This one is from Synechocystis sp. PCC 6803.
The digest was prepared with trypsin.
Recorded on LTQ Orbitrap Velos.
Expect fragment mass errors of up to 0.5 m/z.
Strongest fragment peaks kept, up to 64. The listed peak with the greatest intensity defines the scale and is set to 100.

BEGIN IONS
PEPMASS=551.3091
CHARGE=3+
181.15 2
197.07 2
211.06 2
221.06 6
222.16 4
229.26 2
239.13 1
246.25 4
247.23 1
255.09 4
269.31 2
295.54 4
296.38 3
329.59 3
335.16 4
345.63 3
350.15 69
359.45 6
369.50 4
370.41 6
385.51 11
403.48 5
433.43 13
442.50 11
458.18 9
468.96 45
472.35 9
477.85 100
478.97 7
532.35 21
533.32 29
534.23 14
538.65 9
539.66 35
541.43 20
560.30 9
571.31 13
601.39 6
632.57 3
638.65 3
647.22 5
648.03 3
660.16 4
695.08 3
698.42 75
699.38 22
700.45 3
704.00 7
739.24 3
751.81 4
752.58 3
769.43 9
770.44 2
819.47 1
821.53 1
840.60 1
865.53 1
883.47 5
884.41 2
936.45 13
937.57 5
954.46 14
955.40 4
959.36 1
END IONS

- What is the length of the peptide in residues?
  The peptide has 15 residues.

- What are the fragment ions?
  246.25 -> y(2) +AR, 472.35 -> y(4) +LI, 601.39 -> y(5) +E, 698.42 -> y(6) +P, 350.15 -> y(6)²⁺, 541.43 -> y(10)²⁺, 458.18 -> b(4), 571.31 -> b(5) +L, 954.46 -> b(9), 477.85 -> b(9)²⁺, 704.00 -> b(13)²⁺, 532.35 -> y(10)-H2O²⁺, 936.45 -> b(9)-H2O, 468.96 -> b(9)-H2O²⁺, 385.51 -> y(7)²⁺ or b(7)²⁺, 433.43 -> b(8)-H2O²⁺ or y(8)-H2O²⁺, 442.50 -> y(8)²⁺ or b(8)²⁺, 769.43 -> y(7) or b(7), 699.38 -> y(6)+i, 937.57 -> b(9)-H2O+i, 955.40 -> b(9)+i

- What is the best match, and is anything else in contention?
  1) SRVDLPTNAPELIAR (confidence 0.99)

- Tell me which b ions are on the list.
  b4, b5, b9 and b13.

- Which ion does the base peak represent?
  m/z 477.85 corresponds to b(9)²⁺, i.e. the first 9 residues (SRVDLPTNA), charge 2+.

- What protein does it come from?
  ATP-dependent zinc metalloprotease FtsH 2 (ftsH2, Q55700), residues 84 to 98.